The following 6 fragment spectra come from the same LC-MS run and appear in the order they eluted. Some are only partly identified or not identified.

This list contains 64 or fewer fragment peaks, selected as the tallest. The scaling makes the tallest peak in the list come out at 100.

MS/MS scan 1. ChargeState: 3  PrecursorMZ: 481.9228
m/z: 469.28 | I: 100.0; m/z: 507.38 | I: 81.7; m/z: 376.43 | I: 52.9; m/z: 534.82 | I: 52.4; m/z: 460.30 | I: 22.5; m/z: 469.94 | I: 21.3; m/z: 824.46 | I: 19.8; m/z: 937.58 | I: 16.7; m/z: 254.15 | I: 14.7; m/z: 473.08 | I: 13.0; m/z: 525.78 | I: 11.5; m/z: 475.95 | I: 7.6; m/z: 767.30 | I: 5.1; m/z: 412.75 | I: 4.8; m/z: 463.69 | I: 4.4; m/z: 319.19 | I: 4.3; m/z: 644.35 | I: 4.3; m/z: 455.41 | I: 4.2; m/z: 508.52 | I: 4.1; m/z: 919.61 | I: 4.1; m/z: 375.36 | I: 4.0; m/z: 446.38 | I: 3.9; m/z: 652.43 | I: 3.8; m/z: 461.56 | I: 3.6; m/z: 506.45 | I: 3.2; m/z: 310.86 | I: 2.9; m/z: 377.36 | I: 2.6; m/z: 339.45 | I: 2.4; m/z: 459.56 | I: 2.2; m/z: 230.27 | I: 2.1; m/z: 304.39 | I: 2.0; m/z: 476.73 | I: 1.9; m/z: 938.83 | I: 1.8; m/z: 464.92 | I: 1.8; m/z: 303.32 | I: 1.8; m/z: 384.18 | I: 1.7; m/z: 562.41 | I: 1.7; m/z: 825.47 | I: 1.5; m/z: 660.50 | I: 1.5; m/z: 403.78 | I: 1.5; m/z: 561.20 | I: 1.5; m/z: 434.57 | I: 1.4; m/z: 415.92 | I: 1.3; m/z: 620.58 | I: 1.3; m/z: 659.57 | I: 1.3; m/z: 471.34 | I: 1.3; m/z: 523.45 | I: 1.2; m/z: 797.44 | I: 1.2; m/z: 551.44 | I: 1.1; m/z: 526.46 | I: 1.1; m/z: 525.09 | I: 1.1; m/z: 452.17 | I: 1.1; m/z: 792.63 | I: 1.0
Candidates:
1) [+229.1629]-SM[+15.9949]STDGLMK[+229.1629] [99%]
Modified residues: a TMT 6/10/11-plex tag on the N-terminus, oxidation on M2 and a TMT 6/10/11-plex tag on K9 | Formula: C54[13C]8H108N12[15N]2O20S2 | Theoretical neutral mass: 1442.7515 Da | Backbone bonds with an ion: 5 of 8
Fragment assignments:
mz,ion
254.15,y2++
310.86,y3++
339.45,y4++
375.36,b5-H2O++
376.43,y1
377.36,y1 M+1
412.75,b6++
446.38,b2-H2O
460.30,b7-H2O++
469.28,b7++
507.38,y2
508.52,y2 M+1
525.78,b8-H2O++
534.82,b8++
652.43,b4
767.30,b5
824.46,b6
825.47,b6 M+1
919.61,b7-H2O
937.58,b7

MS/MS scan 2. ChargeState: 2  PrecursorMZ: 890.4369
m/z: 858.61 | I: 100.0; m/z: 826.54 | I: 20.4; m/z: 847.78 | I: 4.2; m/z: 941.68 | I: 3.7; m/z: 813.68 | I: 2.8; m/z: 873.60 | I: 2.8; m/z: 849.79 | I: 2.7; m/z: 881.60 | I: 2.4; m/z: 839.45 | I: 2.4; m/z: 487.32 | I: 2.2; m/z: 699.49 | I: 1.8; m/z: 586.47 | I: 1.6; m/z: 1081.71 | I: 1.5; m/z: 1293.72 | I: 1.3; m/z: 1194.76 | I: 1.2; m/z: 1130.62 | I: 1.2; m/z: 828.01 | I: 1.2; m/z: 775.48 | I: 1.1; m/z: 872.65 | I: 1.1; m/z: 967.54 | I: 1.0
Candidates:
1) [+229.1629]-AGEVINQPM[+15.9949]M[+15.9949]MAAR [30%]
2) [+229.1629]-AGEVINQPM[+15.9949]MM[+15.9949]AAR [30%]
3) [+229.1629]-AGEVINQPMM[+15.9949]M[+15.9949]AAR [30%]
The fragments leave the site open.
Fragment assignments (first sequence):
mz,ion
487.32,b3
586.47,b4
699.49,b5
813.68,b6
839.45,y7
881.60,prec-H2O++
941.68,b7

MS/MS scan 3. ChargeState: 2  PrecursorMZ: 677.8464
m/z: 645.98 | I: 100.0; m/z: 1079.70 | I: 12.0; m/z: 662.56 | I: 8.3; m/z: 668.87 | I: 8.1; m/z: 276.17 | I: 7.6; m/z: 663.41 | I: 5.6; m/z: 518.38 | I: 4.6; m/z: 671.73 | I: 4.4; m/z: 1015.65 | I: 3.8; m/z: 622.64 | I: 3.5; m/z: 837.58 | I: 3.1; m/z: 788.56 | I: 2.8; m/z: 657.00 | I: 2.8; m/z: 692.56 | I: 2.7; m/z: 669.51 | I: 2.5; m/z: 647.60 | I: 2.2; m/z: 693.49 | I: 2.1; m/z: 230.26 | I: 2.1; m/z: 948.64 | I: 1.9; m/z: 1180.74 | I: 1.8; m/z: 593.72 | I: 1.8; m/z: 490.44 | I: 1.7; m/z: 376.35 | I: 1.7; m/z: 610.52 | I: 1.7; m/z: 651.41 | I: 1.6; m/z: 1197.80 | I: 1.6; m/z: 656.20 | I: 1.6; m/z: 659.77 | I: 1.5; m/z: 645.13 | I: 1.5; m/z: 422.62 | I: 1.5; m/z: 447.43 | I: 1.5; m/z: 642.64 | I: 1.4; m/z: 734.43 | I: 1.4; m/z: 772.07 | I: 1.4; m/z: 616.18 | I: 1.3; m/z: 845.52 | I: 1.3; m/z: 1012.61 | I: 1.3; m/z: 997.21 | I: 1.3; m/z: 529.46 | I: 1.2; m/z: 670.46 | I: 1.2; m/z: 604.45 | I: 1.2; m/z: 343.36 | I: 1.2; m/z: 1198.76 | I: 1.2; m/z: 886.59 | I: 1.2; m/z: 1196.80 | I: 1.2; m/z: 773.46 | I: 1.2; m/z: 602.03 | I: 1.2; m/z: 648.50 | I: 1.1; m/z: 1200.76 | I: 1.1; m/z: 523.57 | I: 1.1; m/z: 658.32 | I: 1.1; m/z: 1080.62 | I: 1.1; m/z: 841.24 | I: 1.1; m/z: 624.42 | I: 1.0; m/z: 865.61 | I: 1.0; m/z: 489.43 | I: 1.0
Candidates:
1) [+229.1629]-LM[+15.9949]MSELETR [95%]
Modified residues: a TMT 6/10/11-plex tag on the N-terminus and oxidation on M2 | Formula: C53[13C]4H100N13[15N]O19S2 | Theoretical neutral mass: 1353.6835 Da | Backbone bonds with an ion: 3 of 8
Fragment assignments:
mz,ion
276.17,y2
518.38,y4
647.60,y5
648.50,y5 M+1
668.87,prec-H2O++
837.58,b5
1079.70,b7
1080.62,b7 M+1

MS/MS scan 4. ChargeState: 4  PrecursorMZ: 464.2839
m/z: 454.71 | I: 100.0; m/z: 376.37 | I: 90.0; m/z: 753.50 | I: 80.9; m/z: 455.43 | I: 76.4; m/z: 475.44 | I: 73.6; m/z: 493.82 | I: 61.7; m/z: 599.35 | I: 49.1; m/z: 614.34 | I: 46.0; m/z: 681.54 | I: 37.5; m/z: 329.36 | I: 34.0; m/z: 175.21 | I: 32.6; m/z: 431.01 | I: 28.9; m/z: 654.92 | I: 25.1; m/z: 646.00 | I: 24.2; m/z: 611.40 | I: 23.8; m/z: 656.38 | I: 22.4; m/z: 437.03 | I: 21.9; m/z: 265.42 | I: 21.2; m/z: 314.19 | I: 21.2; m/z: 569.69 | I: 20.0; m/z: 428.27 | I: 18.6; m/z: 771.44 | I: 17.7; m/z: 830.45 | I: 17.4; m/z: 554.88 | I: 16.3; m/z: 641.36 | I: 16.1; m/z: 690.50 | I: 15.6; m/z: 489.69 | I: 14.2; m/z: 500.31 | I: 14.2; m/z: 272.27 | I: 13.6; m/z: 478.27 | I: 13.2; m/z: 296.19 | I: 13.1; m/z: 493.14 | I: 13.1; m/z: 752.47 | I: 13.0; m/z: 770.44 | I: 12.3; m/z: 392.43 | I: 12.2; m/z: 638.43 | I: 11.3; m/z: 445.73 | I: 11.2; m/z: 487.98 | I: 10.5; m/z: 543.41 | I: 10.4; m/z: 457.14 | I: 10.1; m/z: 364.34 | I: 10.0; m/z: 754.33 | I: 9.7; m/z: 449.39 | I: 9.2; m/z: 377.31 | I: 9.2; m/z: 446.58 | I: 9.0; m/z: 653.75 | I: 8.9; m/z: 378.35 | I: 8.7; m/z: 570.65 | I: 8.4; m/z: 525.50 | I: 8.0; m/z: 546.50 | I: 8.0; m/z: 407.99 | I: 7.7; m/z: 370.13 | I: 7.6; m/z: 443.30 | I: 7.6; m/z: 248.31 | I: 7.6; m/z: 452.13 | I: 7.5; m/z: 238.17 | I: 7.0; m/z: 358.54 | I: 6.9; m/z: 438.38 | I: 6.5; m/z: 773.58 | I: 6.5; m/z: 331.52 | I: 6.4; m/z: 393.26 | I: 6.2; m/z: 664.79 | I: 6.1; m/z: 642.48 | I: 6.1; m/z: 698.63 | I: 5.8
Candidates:
1) [+229.1629]-LSHANSAVVLSAVK[+229.1629] [99%]
Modified residues: a TMT 6/10/11-plex tag on the N-terminus and a TMT 6/10/11-plex tag on K14 | Formula: C77[13C]8H146N20[15N]2O23 | Theoretical neutral mass: 1853.1140 Da | Backbone bonds with an ion: 7 of 13
Fragment assignments:
mz,ion
238.17,y2++
376.37,y1
377.31,y1 M+1
475.44,y2
554.88,b9++
611.40,b10++
638.43,b4
646.00,b11-H2O++
654.92,b11++
681.54,b12-H2O++
690.50,b12++
752.47,b5

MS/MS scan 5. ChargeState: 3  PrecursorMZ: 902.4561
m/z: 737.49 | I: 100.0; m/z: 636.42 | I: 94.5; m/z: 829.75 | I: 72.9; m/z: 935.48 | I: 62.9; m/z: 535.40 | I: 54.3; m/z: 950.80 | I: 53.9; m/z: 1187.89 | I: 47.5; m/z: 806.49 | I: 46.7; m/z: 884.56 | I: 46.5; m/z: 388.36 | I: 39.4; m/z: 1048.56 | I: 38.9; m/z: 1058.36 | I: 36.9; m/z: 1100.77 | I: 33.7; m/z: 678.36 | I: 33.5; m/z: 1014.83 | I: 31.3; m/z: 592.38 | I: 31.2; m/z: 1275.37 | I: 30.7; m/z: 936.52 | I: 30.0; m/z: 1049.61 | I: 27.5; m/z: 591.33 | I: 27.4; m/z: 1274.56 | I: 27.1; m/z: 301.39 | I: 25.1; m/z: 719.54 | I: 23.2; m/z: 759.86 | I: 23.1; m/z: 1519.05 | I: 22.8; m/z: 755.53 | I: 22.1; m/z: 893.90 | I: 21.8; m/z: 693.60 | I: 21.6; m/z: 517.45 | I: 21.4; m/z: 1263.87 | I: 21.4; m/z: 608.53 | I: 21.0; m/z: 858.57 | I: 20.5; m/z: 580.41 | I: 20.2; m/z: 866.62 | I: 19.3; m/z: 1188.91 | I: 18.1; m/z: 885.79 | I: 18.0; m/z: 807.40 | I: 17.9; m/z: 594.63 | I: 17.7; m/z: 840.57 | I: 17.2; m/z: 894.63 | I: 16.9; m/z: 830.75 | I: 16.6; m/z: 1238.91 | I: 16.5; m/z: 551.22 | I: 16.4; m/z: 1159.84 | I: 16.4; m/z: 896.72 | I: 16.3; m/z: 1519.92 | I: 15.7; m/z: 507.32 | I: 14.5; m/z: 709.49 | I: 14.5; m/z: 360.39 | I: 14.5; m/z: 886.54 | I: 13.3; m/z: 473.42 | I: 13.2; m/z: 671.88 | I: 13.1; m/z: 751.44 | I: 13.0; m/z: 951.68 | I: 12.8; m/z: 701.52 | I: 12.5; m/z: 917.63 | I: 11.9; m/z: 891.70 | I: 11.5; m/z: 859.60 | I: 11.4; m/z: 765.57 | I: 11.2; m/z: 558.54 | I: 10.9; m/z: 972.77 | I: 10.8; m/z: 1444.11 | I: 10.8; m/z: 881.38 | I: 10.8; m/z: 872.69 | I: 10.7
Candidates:
1) [+229.1629]-TARPFGIQSPGTSQIEQSPMMGR [99%]
Modified residues: a TMT 6/10/11-plex tag on the N-terminus | Formula: C112[13C]4H190N33[15N]O36S2 | Theoretical neutral mass: 2704.3628 Da | Backbone bonds with an ion: 10 of 22
Fragment assignments:
mz,ion
558.54,b3
591.33,y5
594.63,b9++
678.36,y6
759.86,y14++
765.57,b13++
806.49,y7
807.40,y7 M+1
829.75,b14++
858.57,y16-H2O++
896.72,prec-H2O+++
935.48,y8
936.52,y8 M+1
950.80,b16++
972.77,b7
1014.83,b17++
1048.56,y9
1049.61,y9 M+1
1058.36,b18++
1100.77,b8
1187.89,b9 or y22++

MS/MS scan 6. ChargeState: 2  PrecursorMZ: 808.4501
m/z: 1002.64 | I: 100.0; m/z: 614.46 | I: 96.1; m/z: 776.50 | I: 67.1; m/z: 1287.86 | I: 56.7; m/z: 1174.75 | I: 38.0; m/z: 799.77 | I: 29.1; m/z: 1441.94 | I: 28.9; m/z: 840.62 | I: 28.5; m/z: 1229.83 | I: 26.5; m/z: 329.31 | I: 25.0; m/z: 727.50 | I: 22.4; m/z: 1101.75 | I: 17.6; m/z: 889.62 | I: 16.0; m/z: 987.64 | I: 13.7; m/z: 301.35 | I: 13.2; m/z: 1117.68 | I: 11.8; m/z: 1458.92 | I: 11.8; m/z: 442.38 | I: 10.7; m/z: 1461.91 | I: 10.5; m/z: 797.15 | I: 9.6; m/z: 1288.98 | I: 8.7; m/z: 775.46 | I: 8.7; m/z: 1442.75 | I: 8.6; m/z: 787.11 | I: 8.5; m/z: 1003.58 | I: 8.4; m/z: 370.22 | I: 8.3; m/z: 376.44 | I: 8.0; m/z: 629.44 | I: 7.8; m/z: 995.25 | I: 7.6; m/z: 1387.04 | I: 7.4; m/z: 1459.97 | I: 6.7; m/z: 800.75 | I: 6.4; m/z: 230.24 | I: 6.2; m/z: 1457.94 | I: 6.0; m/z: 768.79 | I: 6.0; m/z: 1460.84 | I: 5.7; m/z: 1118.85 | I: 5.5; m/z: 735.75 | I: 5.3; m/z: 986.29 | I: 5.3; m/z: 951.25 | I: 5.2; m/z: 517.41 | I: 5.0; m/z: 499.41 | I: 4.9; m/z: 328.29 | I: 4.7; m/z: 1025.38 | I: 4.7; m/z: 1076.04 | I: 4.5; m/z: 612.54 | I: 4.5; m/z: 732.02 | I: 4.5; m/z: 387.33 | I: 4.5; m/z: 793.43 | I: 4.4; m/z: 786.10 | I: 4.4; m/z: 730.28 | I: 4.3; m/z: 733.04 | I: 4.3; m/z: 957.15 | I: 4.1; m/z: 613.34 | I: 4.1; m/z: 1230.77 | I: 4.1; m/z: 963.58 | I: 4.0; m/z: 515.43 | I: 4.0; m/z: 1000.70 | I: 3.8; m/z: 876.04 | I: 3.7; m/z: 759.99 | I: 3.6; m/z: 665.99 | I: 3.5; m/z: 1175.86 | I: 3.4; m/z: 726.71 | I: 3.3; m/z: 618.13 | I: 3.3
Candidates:
1) [+229.1629]-VLGDLIFNQPDR [99%]
Modified residues: a TMT 6/10/11-plex tag on the N-terminus | Formula: C70[13C]4H119N18[15N]O21 | Theoretical neutral mass: 1614.8932 Da | Backbone bonds with an ion: 10 of 11
Fragment assignments:
mz,ion
301.35,a1
329.31,b1
370.22,y3-NH3
387.33,y3
442.38,b2
499.41,b3
515.43,y4
614.46,b4
629.44,y5
727.50,b5
776.50,y6
799.77,prec-H2O++
840.62,b6
889.62,y7
987.64,b7
1002.64,y8
1003.58,y8 M+1
1101.75,b8
1117.68,y9
1118.85,y9 M+1
1174.75,y10
1175.86,y10 M+1
1229.83,b9
1230.77,b9 M+1
1287.86,y11
1288.98,y11 M+1
1441.94,b11
1442.75,b11 M+1

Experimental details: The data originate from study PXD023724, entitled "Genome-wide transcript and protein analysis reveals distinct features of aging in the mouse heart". The sample was taken from Mus musculus. Recorded for this sample: strain: Diversity Outbred; material: heart; mixed in run: 10 mice of ages 6, 12 and 18 months, both sexes. Protease for the digest: trypsin. Instrument: Orbitrap Fusion (fragmentation by CID). Fragment tolerance: 0.5 m/z.